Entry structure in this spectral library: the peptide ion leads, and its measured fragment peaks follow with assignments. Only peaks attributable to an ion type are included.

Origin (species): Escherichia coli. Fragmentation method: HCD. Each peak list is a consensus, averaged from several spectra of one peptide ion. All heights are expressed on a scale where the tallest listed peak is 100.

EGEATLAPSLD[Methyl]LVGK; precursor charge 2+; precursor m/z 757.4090
(129.1021 46) y(1)-H2O
(130.0862 16) y(1)-NH3
(147.1127 22) y(1)
(159.0763 16) a(2)
(169.0607 61) b(2)-H2O
(186.1232 14) y(2)-H2O
(187.0713 53) b(2)
(187.1072 11) y(2)-NH3
(204.1340 56) y(2)
(238.1193 8) internal APS-H2O
(256.1300 9) internal APS
(258.1074 23) internal GEA
(270.1816 8) internal LVG
(280.1654 36) internal PSL-H2O
(298.1030 70) b(3)-H2O
(298.1757 26) internal PSL
(303.2021 32) y(3)
(316.1133 32) b(3)
(330.1667 10) internal SLD[Methyl]
(356.2187 14) internal LD[Methyl]L
(359.1560 9) a(4)
(369.1397 20) b(4)-H2O
(387.1515 9) b(4)
(399.2256 17) internal D[Methyl]LVG
(416.2872 32) y(4)
(427.2179 83) internal PSLD[Methyl]
(443.2467 8) internal SLD[Methyl]L
(470.1889 34) b(5)-H2O
(540.3027 55) internal PSLD[Methyl]L
(545.3295 14) y(5)
(583.2689 10) b(6)-H2O
(639.3703 25) internal PSLD[Methyl]LV
(654.3054 10) b(7)-H2O
(842.4969 100) y(8)
(913.5352 54) y(9)
(1026.6211 22) y(10)
(1127.6649 14) y(11)
Certainty: secure

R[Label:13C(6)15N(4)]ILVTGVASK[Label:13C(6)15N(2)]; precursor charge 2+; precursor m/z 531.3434
(137.1160 100) y(1)-H2O
(155.1265 65) y(1)
(224.1475 23) y(2)-H2O
(242.1581 67) y(2)
(252.2048 3) a(2)
(288.1979 13) b(5)-H2O^2+
(295.1843 3) y(3)-H2O
(297.2016 4) b(5)^2+
(313.1958 22) y(3)
(316.7078 9) b(6)-H2O^2+
(365.2890 6) a(3)
(393.2842 11) b(3)
(464.3560 12) a(4)
(492.3524 7) b(4)
(593.3974 8) b(5)
(622.4231 9) a(6)
(650.4200 99) b(6)
(721.4939 80) a(7)
(749.4881 45) b(7)
(792.5311 63) a(8)
(820.5262 26) b(8)
(879.5630 20) a(9)
(907.5532 10) b(9)
Certainty: secure